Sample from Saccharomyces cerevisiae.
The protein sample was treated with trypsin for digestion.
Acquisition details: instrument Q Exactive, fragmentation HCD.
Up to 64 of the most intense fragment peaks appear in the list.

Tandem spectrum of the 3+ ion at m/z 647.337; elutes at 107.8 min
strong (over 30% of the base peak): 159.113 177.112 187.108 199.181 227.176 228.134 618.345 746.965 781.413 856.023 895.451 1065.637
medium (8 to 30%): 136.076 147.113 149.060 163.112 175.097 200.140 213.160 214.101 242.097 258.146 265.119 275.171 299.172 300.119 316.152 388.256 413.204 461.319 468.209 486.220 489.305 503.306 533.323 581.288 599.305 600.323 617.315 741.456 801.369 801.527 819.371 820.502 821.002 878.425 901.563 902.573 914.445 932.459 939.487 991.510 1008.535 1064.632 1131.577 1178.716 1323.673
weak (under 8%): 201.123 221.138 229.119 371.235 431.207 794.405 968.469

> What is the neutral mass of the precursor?
1938.989 Da. Working: subtract the proton mass 1.00728 from the m/z, then multiply by 3.

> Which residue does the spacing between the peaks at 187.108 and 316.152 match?
The separation is 129.044, consistent with glutamate (E) at residue mass 129.043.

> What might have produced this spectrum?
1. SVESTISDLLNYETLQK - very high

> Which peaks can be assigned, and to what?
[(895.45, "y7+"), (159.11, "a2+"), (199.18, "internal-LL-CO"), (781.41, "y6+"), (187.11, "b2+"), (618.35, "y5+"), (227.18, "internal-LL"), (228.13, "internal-LN"), (136.08, "imm(Y)"), (489.31, "y4+"), (200.14, "internal-LN-CO"), (819.37, "b8+"), (1008.54, "y8+"), (878.43, "y7-NH3+"), (316.15, "b3+"), (1323.67, "y11+"), (147.11, "y1+"), (599.31, "b6-H2O+"), (486.22, "b5-H2O+"), (275.17, "y2+"), (388.26, "y3+"), (991.51, "y8-NH3+"), (914.45, "b9-H2O+"), (258.15, "y2-NH3+"), (932.46, "b9+"), (617.32, "b6+"), (801.37, "b8-H2O+"), (371.24, "y3-NH3+"), (229.12, "internal-VE"), (201.12, "internal-IS")]

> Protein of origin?
Endonuclease CUE2 (CUE2, P36075), residues 85 to 101.

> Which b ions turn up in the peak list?
b2, b3, b6, b8 and b9.

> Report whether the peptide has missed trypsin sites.
It has none.

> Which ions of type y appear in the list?
y1, y2, y3, y4, y5, y6, y7, y8 and y11.